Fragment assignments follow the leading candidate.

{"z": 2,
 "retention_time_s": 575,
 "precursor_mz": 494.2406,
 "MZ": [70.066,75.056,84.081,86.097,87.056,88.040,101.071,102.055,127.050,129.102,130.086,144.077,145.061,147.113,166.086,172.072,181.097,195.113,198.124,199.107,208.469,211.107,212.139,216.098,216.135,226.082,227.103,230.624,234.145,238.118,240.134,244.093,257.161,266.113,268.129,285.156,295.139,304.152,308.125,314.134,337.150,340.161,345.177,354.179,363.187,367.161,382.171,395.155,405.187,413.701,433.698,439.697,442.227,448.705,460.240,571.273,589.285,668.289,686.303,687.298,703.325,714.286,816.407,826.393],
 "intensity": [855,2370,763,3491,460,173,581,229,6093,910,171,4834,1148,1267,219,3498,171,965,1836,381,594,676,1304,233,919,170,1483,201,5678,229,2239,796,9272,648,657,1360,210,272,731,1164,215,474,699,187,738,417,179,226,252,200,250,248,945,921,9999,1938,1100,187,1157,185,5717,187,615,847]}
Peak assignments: 70.07 -> P immonium, 84.08 -> K-NH3 immonium, 86.10 -> L/I immonium, 87.06 -> N immonium, 102.06 -> E immonium, 129.10 -> y1-H2O, 130.09 -> y1-NH3, 144.08 -> a1, 147.11 -> y1, 172.07 -> b1, 199.11 -> int. EP-CO, 216.10 -> int. NE-CO, 216.14 -> y2-H2O, 226.08 -> int. NE-H2O, 227.10 -> int. EP, 230.62 -> y4++, 234.15 -> y2, 244.09 -> int. NE, 257.16 -> a2, 268.13 -> b2-NH3, 285.16 -> b2, 314.13 -> int. PES, 345.18 -> y3-H2O, 363.19 -> y3, 382.17 -> b3-NH3, 442.23 -> y4-H2O, 460.24 -> y4, 571.27 -> y5-H2O, 589.29 -> y5, 686.30 -> y6-NH3, 703.33 -> y6, 816.41 -> y7
Best candidate: [Carbamidomethyl]-NLNEPESK
Confidence in the match: 85%
Could also be: other 15%
Modifications: carbamidomethylation on the N-terminus; Molecular formula: C40H66N12O17; Calculated mass: 986.4669 Da; Mass error: -0.2 ppm; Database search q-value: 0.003; Source protein: Serine/threonine-protein kinase MARK2 (MARK2, Q7KZI7); Position in protein: 655-662; Organism: Homo sapiens; Observed mass: 986.467 Da; Residues the ladder does not order: none

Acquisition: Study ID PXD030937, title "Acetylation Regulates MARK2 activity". Taxon: Homo sapiens. The sample: strain: 293A; material: immunopurified MARK2 gel band from transfected cells; genotype: MARK2-K82R (kinase inactive) overexpression. Proteins were subjected to digestion with trypsin. Acquisition: HCD on Q Exactive HF.